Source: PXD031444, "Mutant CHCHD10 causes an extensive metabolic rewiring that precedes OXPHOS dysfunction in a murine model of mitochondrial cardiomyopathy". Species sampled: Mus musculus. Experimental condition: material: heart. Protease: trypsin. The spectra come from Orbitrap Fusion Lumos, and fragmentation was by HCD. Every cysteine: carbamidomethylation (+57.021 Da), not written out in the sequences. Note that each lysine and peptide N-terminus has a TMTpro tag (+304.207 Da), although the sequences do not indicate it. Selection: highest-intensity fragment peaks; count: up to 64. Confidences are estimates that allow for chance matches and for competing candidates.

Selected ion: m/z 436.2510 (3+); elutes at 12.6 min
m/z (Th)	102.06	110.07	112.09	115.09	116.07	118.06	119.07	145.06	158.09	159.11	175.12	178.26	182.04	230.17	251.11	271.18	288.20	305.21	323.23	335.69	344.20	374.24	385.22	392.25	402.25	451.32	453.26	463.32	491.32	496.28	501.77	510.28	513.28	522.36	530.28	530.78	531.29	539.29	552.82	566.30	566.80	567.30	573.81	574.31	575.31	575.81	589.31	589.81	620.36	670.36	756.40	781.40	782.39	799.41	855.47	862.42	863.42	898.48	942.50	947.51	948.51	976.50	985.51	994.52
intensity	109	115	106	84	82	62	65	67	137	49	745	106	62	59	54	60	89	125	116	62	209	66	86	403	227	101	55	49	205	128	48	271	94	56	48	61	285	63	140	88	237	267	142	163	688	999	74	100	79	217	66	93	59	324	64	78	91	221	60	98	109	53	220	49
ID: SVERENIR
ID confidence: 99%
Monoisotopic mass: 1305.7326 Da
Error: -1.1 ppm
Backbone bonds with an ion: 7 of 7
Organism: Mus musculus
Order not fixed by the main ion series: none
Fragment annotation:
mz,ion
102.06,imm. E
112.09,imm. R-17
158.09,y1-17
175.12,y1
271.18,y2-17
288.20,y2
305.21,whole tag
335.69,y5-17^2
344.20,y5^2
385.22,y3-17
392.25,b1
402.25,y3
453.26,b5^2
463.32,a2
491.32,b2
501.77,b6-17^2
510.28,b6^2
513.28,y4-18
531.29,y4
620.36,b3
670.36,y5-17
799.41,y6-17
898.48,y7-17